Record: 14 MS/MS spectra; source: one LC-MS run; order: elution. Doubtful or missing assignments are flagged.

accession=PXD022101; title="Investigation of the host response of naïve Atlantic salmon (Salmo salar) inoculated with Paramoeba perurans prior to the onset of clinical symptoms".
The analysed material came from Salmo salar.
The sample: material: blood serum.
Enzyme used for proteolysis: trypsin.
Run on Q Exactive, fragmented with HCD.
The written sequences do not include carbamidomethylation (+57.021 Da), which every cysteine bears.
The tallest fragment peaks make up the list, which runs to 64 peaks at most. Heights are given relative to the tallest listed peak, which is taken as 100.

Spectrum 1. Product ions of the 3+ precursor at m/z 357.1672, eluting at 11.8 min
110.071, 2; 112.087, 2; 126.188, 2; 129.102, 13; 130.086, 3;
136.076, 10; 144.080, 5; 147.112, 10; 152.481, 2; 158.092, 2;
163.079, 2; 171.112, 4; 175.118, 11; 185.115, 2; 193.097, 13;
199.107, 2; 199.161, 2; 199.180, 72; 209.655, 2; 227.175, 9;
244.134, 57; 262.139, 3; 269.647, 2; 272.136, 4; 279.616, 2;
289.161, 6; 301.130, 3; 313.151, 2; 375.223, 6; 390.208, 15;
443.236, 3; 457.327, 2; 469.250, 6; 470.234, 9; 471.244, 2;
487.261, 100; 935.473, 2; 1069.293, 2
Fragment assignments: -
Assignment: no peptide assigned

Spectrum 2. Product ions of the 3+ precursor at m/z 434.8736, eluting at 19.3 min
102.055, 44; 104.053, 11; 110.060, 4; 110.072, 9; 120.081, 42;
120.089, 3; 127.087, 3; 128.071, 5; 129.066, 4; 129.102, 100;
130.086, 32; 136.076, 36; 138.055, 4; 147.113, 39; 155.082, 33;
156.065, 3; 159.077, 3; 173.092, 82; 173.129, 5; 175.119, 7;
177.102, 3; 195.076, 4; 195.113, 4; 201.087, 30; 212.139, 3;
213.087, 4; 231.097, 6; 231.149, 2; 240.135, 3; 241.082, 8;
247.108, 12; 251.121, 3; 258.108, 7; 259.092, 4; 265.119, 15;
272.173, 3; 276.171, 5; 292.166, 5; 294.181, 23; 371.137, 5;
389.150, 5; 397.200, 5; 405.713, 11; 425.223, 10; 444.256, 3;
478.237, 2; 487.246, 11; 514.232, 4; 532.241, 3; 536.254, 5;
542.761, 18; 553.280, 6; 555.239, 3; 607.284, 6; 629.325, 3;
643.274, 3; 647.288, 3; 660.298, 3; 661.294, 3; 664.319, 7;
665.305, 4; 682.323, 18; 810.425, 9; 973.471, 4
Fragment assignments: -
Assignment: unassigned

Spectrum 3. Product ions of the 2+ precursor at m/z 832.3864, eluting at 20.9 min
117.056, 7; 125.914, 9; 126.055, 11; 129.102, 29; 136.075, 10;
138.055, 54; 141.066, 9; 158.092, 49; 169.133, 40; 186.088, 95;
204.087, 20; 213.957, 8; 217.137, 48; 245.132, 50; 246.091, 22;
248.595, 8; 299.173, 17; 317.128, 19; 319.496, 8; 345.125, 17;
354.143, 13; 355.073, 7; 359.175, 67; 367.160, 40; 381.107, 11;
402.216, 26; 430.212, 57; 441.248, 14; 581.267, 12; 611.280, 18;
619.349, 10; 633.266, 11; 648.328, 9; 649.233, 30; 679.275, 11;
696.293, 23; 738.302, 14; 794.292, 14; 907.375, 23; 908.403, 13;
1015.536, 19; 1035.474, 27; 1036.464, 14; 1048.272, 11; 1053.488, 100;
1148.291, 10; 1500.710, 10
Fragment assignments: -
Assignment: none found

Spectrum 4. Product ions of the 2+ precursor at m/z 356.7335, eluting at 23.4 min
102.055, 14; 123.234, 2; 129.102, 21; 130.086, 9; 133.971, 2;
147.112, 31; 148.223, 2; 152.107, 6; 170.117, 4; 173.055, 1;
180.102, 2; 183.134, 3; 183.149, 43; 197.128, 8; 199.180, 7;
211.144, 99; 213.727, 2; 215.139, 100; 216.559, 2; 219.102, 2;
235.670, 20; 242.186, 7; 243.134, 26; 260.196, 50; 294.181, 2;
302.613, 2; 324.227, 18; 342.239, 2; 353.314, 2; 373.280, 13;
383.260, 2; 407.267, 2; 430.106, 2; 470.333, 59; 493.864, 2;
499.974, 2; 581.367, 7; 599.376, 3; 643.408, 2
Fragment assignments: -
Assignment: not identified

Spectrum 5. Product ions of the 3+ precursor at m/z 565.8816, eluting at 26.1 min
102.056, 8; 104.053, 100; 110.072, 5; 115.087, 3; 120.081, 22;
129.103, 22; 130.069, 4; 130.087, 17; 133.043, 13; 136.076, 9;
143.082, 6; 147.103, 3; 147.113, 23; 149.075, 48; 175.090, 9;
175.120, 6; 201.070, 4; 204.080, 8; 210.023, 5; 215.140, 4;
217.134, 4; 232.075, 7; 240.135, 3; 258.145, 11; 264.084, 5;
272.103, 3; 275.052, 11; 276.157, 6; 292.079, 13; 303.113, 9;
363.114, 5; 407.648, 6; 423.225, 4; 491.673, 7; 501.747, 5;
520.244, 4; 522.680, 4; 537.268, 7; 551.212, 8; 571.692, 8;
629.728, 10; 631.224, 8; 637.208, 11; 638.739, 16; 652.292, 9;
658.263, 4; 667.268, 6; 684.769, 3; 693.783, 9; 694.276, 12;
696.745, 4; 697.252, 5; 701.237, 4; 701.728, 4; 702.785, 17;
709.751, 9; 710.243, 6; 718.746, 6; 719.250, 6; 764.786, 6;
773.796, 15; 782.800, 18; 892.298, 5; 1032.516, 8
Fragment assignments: -
Assignment: unassigned

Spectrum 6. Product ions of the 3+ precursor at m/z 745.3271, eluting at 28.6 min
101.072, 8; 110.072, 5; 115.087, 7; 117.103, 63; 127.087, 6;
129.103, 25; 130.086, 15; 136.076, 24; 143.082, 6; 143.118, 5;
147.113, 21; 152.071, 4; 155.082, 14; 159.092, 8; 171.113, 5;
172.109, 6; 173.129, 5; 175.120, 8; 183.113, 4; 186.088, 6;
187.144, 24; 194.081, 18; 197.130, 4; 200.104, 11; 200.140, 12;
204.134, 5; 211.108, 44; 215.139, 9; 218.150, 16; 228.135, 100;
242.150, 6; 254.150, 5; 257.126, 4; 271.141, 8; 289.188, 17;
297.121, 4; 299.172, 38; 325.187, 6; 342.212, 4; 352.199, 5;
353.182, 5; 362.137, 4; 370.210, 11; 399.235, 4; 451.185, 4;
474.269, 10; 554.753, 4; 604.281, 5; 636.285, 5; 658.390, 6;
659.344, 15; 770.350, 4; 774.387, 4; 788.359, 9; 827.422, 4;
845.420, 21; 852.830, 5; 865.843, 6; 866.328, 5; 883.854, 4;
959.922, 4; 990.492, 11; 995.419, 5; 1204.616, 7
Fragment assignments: -
Assignment: no peptide assigned

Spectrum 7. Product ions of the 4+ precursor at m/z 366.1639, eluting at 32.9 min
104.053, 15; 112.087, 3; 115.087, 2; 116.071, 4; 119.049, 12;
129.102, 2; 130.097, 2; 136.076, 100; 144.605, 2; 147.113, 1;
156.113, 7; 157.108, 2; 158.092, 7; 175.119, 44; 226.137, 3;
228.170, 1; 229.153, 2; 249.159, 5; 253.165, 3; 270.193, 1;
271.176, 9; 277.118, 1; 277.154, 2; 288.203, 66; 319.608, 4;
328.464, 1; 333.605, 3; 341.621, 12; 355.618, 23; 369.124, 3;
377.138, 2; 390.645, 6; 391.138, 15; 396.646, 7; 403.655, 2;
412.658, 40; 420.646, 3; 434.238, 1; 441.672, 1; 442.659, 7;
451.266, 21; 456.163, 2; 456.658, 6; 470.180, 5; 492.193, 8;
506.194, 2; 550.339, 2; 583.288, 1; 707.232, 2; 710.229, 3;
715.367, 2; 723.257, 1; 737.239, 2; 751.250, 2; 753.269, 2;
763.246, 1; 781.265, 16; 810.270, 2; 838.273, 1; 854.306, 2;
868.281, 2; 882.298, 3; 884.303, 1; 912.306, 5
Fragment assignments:
| m/z | ion |
|---|---|
| 104.053 | imm M |
| 112.087 | imm R-NH3 |
| 136.076 | imm Y |
| 144.605 | y2²⁺ |
| 157.108 | y1-H2O |
| 158.092 | y1-NH3 |
| 175.119 | y1 |
| 226.137 | y3²⁺ |
| 249.159 | int. YI-CO |
| 270.193 | y2-H2O |
| 271.176 | y2-NH3 |
| 277.154 | int. YI |
| 288.203 | y2 |
| 434.238 | y3-NH3 |
| 451.266 | y3 |
| 506.194 | b8²⁺ |
Assignment: SEM[Oxidation]NKEEM[Oxidation]YIR (confidence 0.35)

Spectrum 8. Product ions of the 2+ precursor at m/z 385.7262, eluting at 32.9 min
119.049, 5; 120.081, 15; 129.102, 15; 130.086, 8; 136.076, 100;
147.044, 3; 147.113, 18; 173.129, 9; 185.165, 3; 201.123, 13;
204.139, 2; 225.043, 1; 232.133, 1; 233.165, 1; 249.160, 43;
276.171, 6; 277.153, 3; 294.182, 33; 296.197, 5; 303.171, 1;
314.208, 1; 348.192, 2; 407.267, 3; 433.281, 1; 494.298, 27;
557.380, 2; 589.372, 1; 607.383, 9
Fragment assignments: -
Assignment: unknown

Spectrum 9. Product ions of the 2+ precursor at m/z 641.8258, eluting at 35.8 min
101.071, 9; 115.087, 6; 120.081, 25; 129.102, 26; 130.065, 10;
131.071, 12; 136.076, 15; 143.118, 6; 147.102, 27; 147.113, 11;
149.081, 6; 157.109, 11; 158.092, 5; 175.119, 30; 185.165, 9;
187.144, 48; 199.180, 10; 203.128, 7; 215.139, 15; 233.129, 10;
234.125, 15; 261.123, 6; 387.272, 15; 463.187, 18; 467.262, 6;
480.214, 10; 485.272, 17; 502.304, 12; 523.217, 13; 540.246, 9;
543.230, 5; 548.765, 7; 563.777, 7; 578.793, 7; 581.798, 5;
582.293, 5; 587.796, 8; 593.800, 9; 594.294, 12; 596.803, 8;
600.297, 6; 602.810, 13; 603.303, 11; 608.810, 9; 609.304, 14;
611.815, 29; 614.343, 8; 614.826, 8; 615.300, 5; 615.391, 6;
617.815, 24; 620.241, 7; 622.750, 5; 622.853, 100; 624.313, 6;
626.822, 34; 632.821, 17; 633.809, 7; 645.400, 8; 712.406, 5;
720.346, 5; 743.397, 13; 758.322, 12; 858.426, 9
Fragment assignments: -
Assignment: not identified

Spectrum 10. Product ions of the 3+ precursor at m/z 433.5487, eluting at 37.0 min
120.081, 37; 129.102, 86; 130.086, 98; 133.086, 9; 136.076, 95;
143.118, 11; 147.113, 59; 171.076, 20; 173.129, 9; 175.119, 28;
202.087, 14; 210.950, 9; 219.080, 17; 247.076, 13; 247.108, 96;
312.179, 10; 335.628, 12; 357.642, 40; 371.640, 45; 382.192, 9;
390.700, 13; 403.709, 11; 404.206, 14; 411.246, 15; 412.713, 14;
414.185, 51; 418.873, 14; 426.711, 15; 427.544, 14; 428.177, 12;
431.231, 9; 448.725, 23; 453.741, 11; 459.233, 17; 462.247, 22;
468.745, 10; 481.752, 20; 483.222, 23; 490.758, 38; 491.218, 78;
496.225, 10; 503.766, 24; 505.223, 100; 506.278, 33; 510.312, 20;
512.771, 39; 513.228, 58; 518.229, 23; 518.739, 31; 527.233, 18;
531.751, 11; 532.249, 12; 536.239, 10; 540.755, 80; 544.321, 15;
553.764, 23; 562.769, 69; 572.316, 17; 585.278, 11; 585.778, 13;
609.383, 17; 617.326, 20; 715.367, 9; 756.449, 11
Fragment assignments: -
Assignment: not identified

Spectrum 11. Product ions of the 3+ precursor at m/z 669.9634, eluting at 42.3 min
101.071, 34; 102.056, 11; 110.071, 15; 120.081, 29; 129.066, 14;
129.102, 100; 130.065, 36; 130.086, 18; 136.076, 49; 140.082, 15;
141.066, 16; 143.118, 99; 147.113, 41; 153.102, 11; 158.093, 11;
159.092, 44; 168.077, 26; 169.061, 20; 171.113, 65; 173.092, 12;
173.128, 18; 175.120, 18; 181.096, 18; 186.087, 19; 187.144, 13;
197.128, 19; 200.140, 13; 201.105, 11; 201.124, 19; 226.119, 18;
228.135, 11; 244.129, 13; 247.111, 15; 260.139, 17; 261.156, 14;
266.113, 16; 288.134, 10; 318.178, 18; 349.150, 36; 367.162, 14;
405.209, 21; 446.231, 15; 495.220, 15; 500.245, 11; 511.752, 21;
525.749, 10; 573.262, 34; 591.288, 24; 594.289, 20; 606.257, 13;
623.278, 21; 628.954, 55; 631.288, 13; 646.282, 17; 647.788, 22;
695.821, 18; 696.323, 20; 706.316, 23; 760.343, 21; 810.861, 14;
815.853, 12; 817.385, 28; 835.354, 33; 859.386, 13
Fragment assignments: -
Assignment: unassigned

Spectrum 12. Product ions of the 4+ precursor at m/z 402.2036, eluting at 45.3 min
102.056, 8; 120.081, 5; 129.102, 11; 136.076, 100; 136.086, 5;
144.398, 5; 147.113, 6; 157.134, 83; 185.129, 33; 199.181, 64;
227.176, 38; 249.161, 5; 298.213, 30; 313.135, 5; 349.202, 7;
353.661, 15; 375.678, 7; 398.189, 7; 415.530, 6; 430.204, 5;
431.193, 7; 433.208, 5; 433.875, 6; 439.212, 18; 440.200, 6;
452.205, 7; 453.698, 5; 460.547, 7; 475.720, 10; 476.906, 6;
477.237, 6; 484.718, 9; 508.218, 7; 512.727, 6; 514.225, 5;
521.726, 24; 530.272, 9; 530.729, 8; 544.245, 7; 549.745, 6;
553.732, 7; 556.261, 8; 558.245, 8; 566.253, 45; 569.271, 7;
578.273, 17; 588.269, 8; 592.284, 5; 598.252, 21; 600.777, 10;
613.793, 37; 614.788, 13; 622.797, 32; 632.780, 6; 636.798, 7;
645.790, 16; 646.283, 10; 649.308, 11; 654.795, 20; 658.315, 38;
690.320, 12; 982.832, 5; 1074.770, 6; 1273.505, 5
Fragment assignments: -
Assignment: unassigned

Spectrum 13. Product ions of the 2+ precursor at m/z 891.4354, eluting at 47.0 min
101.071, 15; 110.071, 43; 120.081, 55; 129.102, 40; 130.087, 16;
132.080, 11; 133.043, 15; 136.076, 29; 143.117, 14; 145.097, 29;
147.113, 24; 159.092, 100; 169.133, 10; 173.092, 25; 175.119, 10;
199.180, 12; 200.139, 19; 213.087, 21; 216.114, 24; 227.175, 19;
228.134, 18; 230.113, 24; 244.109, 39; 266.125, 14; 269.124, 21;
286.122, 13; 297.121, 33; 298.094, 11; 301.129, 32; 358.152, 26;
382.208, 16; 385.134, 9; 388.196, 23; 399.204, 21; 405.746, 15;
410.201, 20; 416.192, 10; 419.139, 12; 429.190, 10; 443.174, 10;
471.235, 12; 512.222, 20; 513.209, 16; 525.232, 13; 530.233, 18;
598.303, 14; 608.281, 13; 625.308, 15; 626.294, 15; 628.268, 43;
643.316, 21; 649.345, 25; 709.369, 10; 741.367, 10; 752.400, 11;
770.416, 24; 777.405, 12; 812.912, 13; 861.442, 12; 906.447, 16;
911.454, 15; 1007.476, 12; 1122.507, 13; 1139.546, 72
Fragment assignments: -
Assignment: no peptide assigned

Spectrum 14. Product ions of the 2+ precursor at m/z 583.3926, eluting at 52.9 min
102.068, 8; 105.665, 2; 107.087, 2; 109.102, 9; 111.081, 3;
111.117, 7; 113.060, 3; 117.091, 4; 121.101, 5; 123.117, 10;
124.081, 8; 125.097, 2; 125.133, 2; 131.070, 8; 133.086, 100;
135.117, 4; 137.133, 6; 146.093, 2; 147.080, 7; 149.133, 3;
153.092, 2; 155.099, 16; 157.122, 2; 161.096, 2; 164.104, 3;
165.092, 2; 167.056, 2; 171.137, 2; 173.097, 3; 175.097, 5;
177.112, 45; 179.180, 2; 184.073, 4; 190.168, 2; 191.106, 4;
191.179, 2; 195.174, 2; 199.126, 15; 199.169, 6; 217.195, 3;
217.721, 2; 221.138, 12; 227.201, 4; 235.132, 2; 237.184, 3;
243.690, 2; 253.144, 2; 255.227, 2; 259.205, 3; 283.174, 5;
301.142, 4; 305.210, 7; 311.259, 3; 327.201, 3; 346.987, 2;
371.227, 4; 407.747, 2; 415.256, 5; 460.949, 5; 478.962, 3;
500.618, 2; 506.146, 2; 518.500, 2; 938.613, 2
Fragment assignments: -
Assignment: unidentified